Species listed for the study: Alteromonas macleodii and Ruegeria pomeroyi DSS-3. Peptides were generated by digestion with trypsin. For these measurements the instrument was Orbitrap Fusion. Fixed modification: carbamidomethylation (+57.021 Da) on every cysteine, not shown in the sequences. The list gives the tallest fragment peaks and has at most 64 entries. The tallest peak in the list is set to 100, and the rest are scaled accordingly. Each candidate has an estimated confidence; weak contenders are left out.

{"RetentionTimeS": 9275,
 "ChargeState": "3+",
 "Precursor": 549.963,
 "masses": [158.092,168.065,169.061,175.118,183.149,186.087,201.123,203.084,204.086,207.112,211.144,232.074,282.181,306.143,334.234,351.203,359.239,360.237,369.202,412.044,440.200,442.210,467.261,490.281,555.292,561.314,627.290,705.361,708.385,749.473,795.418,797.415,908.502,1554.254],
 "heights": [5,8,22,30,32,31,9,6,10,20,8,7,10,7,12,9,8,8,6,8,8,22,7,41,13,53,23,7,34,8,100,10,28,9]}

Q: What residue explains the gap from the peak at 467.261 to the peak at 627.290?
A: Peak-to-peak difference 160.029; matches cysteine (C) with carbamidomethylation, residue mass 160.031.

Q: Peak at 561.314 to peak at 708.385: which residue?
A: Observed difference: 147.071. Matching residue: phenylalanine (F). Residue mass: 147.068.

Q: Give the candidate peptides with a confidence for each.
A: ANPIACILSFAMALR (prob. 99%)

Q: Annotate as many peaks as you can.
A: 795.418 y7 | 561.314 y5 | 490.281 y4 | 708.385 y6 | 183.149 internal PI-CO | 186.087 b2 | 175.118 y1 | 908.502 y8 | 627.290 b6 | 169.061 b2-NH3 | 442.210 internal PIAC | 555.292 internal PIACI | 282.181 internal PIA | 201.123 internal LS | 359.239 y3 | 211.144 internal PI | 232.074 internal AC | 306.143 internal SFA | 467.261 b5 | 203.084 internal AM | 158.092 a2

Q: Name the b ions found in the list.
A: b2, b5 and b6.